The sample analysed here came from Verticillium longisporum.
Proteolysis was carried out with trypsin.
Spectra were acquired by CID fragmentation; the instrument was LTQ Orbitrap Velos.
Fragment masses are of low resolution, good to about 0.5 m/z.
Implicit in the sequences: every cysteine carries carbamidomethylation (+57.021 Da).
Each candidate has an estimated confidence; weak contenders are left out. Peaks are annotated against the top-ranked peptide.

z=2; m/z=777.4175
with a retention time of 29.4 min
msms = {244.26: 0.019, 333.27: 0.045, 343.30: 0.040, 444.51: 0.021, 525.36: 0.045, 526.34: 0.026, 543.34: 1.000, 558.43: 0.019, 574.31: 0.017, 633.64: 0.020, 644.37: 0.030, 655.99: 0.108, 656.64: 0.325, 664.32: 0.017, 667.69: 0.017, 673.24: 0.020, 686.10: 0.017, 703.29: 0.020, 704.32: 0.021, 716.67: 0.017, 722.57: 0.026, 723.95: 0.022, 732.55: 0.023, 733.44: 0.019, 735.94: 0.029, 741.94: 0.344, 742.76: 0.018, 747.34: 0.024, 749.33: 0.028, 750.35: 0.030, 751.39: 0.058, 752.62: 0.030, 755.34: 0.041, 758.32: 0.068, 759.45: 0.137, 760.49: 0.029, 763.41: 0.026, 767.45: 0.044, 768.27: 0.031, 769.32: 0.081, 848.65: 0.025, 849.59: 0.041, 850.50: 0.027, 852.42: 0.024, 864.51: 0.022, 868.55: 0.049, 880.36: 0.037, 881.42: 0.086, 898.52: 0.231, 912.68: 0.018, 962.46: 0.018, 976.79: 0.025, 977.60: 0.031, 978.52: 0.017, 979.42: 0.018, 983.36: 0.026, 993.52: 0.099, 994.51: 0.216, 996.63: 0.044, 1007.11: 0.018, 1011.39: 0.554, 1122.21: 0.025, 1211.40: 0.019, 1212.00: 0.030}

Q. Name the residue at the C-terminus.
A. Lysine, K.

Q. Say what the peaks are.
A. 343.30 is b3 | 525.36 is y5-H2O | 543.34 is y5 | 655.99 is y12++ | 656.64 is y6 | 767.45 is b7-H2O | 868.55 is y8 | 880.36 is b8-H2O | 881.42 is b8-NH3 | 898.52 is b8 | 993.52 is b9-H2O | 994.51 is b9-NH3 | 996.63 is y9 | 1011.39 is b9

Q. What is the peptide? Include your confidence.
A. NEVSQQVILPGNQK
Assignment confidence: 0.99